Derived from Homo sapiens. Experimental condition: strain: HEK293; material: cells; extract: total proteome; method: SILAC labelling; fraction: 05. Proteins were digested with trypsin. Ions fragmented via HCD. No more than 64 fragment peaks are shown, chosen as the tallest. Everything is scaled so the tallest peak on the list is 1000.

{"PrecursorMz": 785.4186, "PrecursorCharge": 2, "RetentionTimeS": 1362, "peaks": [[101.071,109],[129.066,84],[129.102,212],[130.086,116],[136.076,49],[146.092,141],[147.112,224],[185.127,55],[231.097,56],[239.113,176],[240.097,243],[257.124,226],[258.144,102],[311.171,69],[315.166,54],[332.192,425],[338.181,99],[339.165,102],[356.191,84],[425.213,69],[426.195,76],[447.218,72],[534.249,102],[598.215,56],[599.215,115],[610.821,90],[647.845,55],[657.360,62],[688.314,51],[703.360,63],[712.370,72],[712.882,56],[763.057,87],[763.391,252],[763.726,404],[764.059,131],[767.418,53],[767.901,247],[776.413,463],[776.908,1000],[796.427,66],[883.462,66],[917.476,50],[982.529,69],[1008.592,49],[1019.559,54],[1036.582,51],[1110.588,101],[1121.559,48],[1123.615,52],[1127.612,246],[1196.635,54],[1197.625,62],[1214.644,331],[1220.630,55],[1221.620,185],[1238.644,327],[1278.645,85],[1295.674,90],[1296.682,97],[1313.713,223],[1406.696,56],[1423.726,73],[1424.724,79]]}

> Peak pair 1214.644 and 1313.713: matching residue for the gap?
Here the gap is 99.069, a match for valine (V) with its residue mass of 99.068.

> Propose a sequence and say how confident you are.
QQVSPIRNLSDGQK
Posterior probability: 99%

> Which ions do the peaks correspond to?
a(1) 101.071
y(1)-H2O 129.102
y(1)-NH3 130.086
y(1) 147.112
b(2)-H2O 239.113
b(2)-NH3 240.097
b(2) 257.124
y(2)-NH3 258.144
y(3)-NH3 315.166
y(3) 332.192
b(3)-H2O 338.181
b(3)-NH3 339.165
b(3) 356.191
b(4)-H2O 425.213
b(4)-NH3 426.195
y(4) 447.218
y(5) 534.249
b(11)-H2O²⁺ 610.821
y(12)²⁺ 657.360
b(13)-H2O²⁺ 703.360
b(13)²⁺ 712.370
y(13)-NH3²⁺ 712.882
parent-H2O²⁺ 776.413
parent-NH3²⁺ 776.908
y(8) 917.476
a(9) 1008.592
b(9)-NH3 1019.559
b(9) 1036.582
y(10)-NH3 1110.588
b(10) 1123.615
y(10) 1127.612
y(11)-H2O 1196.635
y(11)-NH3 1197.625
y(11) 1214.644
b(11)-H2O 1220.630
b(11)-NH3 1221.620
b(11) 1238.644
b(12)-NH3 1278.645
b(12) 1295.674
y(12)-NH3 1296.682
y(12) 1313.713
b(13)-NH3 1406.696
b(13) 1423.726
b(13) isotope 1424.724

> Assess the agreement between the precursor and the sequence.
theoretical_mz=785.4208; error=-2.8 ppm.

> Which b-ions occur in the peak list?
b2, b3, b9, b10, b11, b12 and b13.

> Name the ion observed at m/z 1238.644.
Assignment for m/z 1238.644: b(11), i.e. the first 11 residues (QQVSPIRNLSD), charge 1+.